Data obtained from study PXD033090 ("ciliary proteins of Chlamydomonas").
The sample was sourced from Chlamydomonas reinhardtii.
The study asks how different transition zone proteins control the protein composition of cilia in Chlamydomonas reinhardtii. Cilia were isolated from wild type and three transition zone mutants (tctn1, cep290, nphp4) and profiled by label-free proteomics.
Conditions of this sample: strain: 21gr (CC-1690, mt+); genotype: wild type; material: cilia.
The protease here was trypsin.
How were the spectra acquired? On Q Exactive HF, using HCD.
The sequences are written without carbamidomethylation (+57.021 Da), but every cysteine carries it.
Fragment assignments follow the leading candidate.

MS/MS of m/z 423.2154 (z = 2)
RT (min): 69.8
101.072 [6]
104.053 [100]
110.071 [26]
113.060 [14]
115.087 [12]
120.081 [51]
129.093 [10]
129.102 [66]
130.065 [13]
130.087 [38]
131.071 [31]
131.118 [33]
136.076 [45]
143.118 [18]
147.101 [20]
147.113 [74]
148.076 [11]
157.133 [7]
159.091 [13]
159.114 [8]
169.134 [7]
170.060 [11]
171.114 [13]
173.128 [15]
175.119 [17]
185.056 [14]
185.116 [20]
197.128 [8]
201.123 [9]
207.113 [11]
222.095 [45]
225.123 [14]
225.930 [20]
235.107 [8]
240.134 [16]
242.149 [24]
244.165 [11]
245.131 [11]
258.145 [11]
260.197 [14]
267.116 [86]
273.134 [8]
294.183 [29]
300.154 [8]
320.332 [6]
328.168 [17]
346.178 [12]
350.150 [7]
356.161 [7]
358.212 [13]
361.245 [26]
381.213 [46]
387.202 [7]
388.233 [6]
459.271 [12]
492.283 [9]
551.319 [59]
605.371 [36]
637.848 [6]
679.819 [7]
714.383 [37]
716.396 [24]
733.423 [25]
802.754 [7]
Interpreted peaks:
104.053  immonium M
120.081  immonium F
129.102  y1-H2O
130.087  y1-NH3
136.076  immonium Y
143.118  internal-GI-CO
147.113  y1
171.114  internal-GI
173.128  internal-IS-CO
201.123  internal-IS
207.113  internal-SF-CO
235.107  internal-SF
240.134  internal-GIS-H2O
258.145  internal-GIS
267.116  a2
294.183  y2
381.213  y3
551.319  y5
714.383  y6
Candidates, best first:
* MYGISFK, very likely
Modified residues: none
Molecular formula: C40H60N8O10S
Precursor mass error: +1.1 ppm
Backbone bonds with an ion: 5 of 6
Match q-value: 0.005
Protein: cGMP-dependent protein kinase (CPKG1, Q695H0)
Protein positions: 182-188
Taxon: Chlamydomonas reinhardtii
Likely co-fragmented peptide: IQLMTLK/2 at m/z 423.76, with b2 242.149, y2 260.197, y3 361.245, y4 492.283, y5 605.371, y6 733.423